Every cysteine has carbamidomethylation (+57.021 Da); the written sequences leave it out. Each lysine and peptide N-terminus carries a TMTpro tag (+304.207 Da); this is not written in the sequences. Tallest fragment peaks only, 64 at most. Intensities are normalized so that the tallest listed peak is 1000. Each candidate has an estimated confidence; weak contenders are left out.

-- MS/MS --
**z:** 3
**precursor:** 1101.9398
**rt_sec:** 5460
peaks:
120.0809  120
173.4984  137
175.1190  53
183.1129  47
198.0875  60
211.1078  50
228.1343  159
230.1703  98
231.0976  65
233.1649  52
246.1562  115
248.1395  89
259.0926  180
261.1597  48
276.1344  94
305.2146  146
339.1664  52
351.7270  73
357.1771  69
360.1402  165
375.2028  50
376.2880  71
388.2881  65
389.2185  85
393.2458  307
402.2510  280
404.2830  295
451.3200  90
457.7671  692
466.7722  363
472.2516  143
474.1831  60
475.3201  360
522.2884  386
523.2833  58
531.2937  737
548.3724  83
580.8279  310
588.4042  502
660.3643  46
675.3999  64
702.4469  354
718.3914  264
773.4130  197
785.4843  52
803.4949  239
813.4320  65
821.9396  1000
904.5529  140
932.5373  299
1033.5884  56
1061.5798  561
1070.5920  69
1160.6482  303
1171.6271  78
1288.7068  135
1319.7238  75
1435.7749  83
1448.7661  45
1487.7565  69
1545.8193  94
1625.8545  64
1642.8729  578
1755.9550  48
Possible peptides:
1) VAINTEEVQFLIPPESQAEKPEAR | high, 99%
Modifications: only the fixed ones | Bonds covered: 21 of 23 | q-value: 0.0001 | From protein: Coiled-coil domain-containing protein 32 (Ccdc32, Q561K4) | Protein positions: 148-171 | Species: Rattus norvegicus | Precursor neutral mass: 3302.798 Da | Order taken from the database: S16-A18
Assignments: 120.08: imm. F, 175.12: y1, 228.13: internal IN, 231.10: internal TE, 233.16: internal FL-28, 246.16: y2, 248.14: internal QF-28, 259.09: internal EE, 261.16: internal FL, 276.13: internal QF, 305.21: intact tag, 339.17: internal EVQ-18, 357.18: internal EVQ, 360.14: internal TEE, 375.20: y3, 376.29: a1, 389.22: internal QFL, 404.28: b1, 472.25: y4, 474.18: internal NTEE, 475.32: b2, 588.40: b3, 660.36: y9^2, 702.45: b4, 773.41: y11^2, 785.48: b5-18, 803.49: b5, 813.43: y12-17^2, 821.94: y12^2, 904.55: y5, 932.54: b6, 1033.59: y6, 1061.58: b7, 1160.65: b8, 1288.71: b9, 1319.72: y9, 1435.77: b10, 1448.77: y10, 1545.82: y11, 1625.85: y12-17, 1642.87: y12, 1755.96: y13

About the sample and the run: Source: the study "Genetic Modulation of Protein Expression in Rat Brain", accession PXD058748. The sample derives from Rattus norvegicus. The sample: material: whole brain. The proteins underwent trypsin digestion. Setup: Orbitrap Fusion, HCD.